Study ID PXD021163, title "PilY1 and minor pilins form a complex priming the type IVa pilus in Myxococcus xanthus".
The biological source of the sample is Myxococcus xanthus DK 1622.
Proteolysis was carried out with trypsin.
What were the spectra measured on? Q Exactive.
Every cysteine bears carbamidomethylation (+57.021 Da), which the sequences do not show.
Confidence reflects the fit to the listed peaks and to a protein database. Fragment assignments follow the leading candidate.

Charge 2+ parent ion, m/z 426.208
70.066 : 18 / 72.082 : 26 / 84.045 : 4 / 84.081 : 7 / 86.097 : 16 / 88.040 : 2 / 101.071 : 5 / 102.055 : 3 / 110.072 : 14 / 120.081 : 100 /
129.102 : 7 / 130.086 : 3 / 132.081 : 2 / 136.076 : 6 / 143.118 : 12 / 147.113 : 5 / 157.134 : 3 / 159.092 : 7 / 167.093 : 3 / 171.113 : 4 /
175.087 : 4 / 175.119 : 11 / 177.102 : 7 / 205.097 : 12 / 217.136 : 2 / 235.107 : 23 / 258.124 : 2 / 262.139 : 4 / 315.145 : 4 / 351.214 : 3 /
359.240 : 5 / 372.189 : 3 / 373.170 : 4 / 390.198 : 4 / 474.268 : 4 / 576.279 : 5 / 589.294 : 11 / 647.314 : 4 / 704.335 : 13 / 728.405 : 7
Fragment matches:
84.045 → immonium Q-17
84.081 → immonium K-17
88.040 → immonium D
101.071 → immonium Q
120.081 → immonium F
129.102 → y(1)-18
130.086 → y(1)-17
147.113 → y(1)
159.092 → immonium W
177.102 → a(2)
205.097 → b(2)
258.124 → b(3)-18
262.139 → y(2)
315.145 → internal WQ
372.189 → y(3)-18
373.170 → y(3)-17
390.198 → y(3)
576.279 → y(4)
647.314 → y(5)
704.335 → y(6)
Proposed peptide: FGAWQDK, 99%
Molecular formula: C40H54N10O11; Monoisotopic mass: 850.3974 Da; Measured neutral mass: 850.401 Da